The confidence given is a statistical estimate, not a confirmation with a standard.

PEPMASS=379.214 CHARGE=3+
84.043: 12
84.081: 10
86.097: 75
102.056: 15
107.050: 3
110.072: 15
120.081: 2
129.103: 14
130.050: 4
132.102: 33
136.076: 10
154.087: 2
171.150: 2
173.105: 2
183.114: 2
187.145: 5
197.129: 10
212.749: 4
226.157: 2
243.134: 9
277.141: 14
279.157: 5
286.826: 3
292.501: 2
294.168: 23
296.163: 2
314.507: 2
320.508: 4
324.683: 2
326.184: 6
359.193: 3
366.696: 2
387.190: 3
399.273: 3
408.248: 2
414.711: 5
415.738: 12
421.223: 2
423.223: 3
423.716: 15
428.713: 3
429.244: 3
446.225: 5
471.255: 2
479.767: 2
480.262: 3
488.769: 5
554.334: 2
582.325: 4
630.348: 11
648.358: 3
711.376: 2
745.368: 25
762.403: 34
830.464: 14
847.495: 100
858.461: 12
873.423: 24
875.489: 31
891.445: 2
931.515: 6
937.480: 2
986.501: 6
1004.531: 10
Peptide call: HRPKENLEL
Confidence: 99%
PTMs: none; Molecular formula: C49H82N16O15; Bond coverage: 5 of 8; Source protein: Large ribosomal subunit protein bL9m (MRPL9, Q9BYD2); Neutral mass: 1134.620 Da
Assigned peaks:
  132.102 y(1)
  294.168 b(2)
  648.358 b(5)
  324.683 b(5)^2+
  762.403 b(6)
  875.489 b(7)
  1004.531 b(8)
  243.134 y(2)-H2O
  277.141 b(2)-NH3
  630.348 b(5)-H2O
  858.461 b(7)-NH3
  429.244 b(7)-H2O^2+
  847.495 a(7)
  226.157 int(PK)
  582.325 int(PKENL)
  84.081 Imm-K-NH3
  86.097 Imm-L/I
  102.056 Imm-E
  110.072 Imm-H

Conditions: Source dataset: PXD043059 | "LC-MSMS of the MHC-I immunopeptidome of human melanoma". Sample: Homo sapiens. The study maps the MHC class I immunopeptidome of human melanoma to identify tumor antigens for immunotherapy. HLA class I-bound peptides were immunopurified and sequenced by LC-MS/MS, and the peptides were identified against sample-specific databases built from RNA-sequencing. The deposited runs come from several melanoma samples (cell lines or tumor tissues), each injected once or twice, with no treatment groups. The sample: extract: MHC class I immunoprecipitated peptides. A protease was not used on the sample before the peptides were measured. The data come from orbitrap.